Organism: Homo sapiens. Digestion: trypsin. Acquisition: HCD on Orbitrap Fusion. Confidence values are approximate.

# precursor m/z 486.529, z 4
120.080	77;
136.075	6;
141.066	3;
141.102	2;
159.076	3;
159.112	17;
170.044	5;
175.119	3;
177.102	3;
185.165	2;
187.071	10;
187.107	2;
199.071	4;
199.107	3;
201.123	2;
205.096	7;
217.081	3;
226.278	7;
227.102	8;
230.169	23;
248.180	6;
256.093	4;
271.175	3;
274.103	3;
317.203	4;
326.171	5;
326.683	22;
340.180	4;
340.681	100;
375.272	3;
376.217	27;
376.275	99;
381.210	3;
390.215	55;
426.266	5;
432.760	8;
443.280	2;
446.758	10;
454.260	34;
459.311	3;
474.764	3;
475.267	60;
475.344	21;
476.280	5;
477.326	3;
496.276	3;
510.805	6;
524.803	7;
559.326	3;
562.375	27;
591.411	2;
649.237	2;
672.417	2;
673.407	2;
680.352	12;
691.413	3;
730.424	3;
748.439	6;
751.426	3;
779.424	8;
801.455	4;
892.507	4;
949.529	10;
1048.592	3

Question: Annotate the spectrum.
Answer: y1 +K(+229.16) (376.28); y2 +V (475.34); y3 +S (562.38); y4 +E (691.41); y5 +G (748.44); b1 +(+229.16)-S (317.20); b2 +H (454.26); b4 +PE (680.35); b4²⁺ (340.68); b5 +V (779.42); b5²⁺ (390.22); b6 +I (892.51); b6²⁺ (446.76); b7 +G (949.53); b7²⁺ (475.27); b8 +V (1048.59); b8²⁺ (524.80); y4-H2O (673.41); y5-H2O (730.42); b5-H2O²⁺ (381.21); a2 (426.27); a5 (751.43); internal GE-CO (159.08); internal SV-CO (159.11); internal FG-CO (177.10); internal GE (187.07); internal SV (187.11); internal ES-H2O (199.07); internal PE-CO (199.11); internal FG (205.10); internal ES (217.08); internal PE (227.10); internal GES-H2O (256.09); internal GES (274.10); internal PEV (326.17); internal PEVIG (496.28); immonium F (120.08); tag ion (230.17)

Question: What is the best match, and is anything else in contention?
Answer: (+229.16)-SHPEVIGVFGESVK(+229.16)
Est. probability: 99%

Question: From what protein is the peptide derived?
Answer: Mitochondrial import inner membrane translocase subunit Tim21 (TIMM21, Q9BVV7), residues 151 to 164.